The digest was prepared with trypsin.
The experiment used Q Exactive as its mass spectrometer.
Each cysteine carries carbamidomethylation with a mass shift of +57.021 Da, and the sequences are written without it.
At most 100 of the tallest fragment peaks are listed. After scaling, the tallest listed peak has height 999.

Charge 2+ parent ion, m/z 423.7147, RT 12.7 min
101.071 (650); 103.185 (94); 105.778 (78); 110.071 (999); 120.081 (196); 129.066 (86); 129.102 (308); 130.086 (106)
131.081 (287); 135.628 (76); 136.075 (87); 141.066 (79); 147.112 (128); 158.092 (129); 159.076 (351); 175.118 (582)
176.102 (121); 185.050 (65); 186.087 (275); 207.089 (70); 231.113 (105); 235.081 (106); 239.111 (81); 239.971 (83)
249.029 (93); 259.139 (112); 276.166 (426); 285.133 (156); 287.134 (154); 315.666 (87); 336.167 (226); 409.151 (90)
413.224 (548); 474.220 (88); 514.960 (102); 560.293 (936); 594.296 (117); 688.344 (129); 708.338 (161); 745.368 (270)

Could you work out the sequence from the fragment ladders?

The precursor m/z of 423.7147 at charge 2+ translates to a neutral mass of 845.415 Da.

Start at 19.018 (water plus a proton) and follow the y series from the C-terminus:
y1 175.118: +156.100 = R
y2 276.166: +101.048 = T
y3 413.224: +137.058 = H
y4 560.293: +147.069 = F
y5 688.344: +128.051 = Q
y6 745.368: +57.024 = G
Last y ion to whole peptide (MH+): 101.05 = T

b ladder, starting at 1.007 for a proton, read from the N-terminus:
b2 159.076: +158.069 = a gap that could be A + S, or G + T
b3 287.134: +128.058 = Q

This spectrum was matched to TGQFHTR, which has a computed mass of 845.414 Da.

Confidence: very strong
Fragment assignments: imm(Q) (101.071), imm(H) (110.071), imm(F) (120.081), a2 (131.081), b2-H2O (141.066), y1-NH3 (158.092), b2 (159.076), y1 (175.118), GQ internal (186.087), HT internal (239.111), a3 (259.139), y2 (276.166), FH internal (285.133), b3 (287.134), y5-NH3 2+ (336.167), y3 (413.224), y4 (560.293), y5 (688.344), y6 (745.368)